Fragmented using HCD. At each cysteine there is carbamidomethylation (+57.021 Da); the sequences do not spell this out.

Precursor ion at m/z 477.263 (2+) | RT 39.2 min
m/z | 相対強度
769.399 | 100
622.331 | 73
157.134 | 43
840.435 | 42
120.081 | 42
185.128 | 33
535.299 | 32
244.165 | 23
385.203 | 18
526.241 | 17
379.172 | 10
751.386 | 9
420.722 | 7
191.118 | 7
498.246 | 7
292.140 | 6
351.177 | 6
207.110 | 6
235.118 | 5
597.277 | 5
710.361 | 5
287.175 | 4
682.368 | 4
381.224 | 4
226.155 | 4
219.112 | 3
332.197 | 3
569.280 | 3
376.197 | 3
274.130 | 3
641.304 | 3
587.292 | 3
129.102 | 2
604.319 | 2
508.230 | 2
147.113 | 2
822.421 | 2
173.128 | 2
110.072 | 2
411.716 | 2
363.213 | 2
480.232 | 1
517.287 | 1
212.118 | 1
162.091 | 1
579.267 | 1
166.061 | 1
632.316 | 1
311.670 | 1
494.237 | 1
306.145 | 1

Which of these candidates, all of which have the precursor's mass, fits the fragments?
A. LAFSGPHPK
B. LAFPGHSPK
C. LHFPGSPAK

A, i.e. LAFSGPHPK. The counts of b and y ions that match are 13 for A, 11 for B and 3 for C.

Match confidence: very high, 99%
Assigned peaks: 147.113 is y1+; 244.165 is y2+; 381.224 is y3+; 535.299 is y5+; 622.331 is y6+; 311.670 is y6++; 769.399 is y7+; 385.203 is y7++; 840.435 is y8+; 420.722 is y8++; 185.128 is b2+; 332.197 is b3+; 710.361 is b7+; 129.102 is y1-H2O+; 226.155 is y2-H2O+; 363.213 is y3-H2O+; 604.319 is y6-H2O+; 751.386 is y7-H2O+; 376.197 is y7-H2O++; 822.421 is y8-H2O+; 411.716 is y8-H2O++; 157.134 is a2+; 682.368 is a7+; 191.118 is int AF-CO; 219.112 is int AF; 235.118 is int PH; 292.140 is int GPH; 306.145 is int AFS; 379.172 is int SGPH; 110.072 is immonium H; 120.081 is immonium F